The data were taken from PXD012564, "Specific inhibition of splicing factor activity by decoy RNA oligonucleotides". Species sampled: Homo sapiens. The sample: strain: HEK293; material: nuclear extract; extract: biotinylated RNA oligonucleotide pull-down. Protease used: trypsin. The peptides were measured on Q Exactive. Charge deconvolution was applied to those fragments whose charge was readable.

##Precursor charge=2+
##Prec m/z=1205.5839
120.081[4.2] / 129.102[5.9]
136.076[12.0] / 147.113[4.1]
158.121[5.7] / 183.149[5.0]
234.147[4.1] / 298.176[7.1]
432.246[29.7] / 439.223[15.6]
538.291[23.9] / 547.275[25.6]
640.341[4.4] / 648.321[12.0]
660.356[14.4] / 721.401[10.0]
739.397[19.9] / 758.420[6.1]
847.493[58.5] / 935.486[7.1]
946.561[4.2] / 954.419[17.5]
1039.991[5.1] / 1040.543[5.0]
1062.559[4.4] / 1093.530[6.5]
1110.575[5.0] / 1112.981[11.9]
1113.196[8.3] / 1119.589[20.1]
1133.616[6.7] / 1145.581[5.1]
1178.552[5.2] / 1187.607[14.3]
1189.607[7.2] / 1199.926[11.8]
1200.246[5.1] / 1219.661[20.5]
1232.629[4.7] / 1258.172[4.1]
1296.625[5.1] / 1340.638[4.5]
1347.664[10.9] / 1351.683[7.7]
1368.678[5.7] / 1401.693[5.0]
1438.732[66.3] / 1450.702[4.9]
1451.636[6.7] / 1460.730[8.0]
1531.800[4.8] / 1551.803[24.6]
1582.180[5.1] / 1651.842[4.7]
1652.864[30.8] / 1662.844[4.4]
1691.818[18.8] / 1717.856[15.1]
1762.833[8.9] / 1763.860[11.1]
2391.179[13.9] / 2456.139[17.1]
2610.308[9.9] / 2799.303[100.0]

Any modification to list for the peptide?
Yes. What should be reported: carbamidomethylation on C4 and carbamidomethylation on C8.

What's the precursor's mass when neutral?
The expression (m/z − 1.00728) × 2 evaluates to 2409.153 Da.

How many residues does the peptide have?
A total of 23 residues.

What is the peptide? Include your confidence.
ALFC(cam)GVAC(cam)ALDSDGTLVLDPTSK
Probability correct: 99%

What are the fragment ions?
* 147.113 = y1
* 234.147 = y2
* 432.246 = y4
* 547.275 = y5
* 660.356 = y6
* 1232.629 = y12
* 1347.664 = y13
* 1460.730 = y14
* 1531.800 = y15
* 1691.818 = y16
* 1762.833 = y17
* 1039.991 = y20^2
* 648.321 = b6
* 1178.552 = b11
* 129.102 = y1-18
* 120.081 = immonium F

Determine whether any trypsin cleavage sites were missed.
Missed sites: 0.

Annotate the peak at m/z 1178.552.
m/z 1178.552: b11, the first 11 residues (ALFCGVACALD), charge 1+.

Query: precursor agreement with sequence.
We calculate m/z 1205.5851, so the error is -1.0 ppm.